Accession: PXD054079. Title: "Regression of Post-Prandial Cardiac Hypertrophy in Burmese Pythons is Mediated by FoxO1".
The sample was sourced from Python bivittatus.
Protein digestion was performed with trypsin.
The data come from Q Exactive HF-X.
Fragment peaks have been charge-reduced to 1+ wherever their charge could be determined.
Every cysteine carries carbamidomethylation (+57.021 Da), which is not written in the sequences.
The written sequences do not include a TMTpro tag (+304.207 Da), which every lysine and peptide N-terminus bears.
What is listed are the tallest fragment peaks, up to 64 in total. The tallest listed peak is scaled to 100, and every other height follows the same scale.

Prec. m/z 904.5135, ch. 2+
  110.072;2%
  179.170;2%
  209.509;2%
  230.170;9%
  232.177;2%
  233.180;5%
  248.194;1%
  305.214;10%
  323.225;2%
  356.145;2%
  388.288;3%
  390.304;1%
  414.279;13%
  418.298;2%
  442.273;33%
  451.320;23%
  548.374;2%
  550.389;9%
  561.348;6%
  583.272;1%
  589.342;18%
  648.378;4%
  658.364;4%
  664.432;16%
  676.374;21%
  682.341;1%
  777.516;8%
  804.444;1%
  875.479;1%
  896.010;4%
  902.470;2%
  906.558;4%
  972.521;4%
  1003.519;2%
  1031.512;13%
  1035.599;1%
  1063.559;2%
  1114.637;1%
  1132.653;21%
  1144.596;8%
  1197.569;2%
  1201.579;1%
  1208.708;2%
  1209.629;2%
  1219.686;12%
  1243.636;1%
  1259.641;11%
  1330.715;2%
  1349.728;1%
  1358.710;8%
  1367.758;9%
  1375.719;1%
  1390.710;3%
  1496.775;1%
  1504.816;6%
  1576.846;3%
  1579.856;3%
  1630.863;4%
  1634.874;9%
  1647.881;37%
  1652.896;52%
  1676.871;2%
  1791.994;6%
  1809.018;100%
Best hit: HFSPEEINVK, near certain
Mods: only the fixed ones
Formula: C70[13C]14H132N16[15N]4O23
Error: -0.0 ppm
Share of listed intensity explained: 44%
From protein: Heat shock protein beta-6 (HSPB6, A0A9F2QYC3)
Residues: 81-90
Ions assigned:
* 442.273 = b1
* 451.320 = y1
* 676.374 = b3
* 1132.653 = y7
* 589.342 = b2
* 664.432 = y3
* 1031.512 = b6
* 414.279 = a1
* 1219.686 = y8
* 305.214 = whole tag
* 550.389 = y2
* 1144.596 = b7
* 777.516 = y4
* 561.348 = a2
* 906.558 = y5
* 658.364 = b3-18
* 648.378 = a3
* 902.470 = b5
* 1003.519 = a6
* 356.145 = internal PEE
* 110.072 = immonium H
* 1349.728 = y9-17
* 682.341 = internal PEEINV
* 583.272 = internal PEEIN
* 1035.599 = y6
* 1114.637 = y7-18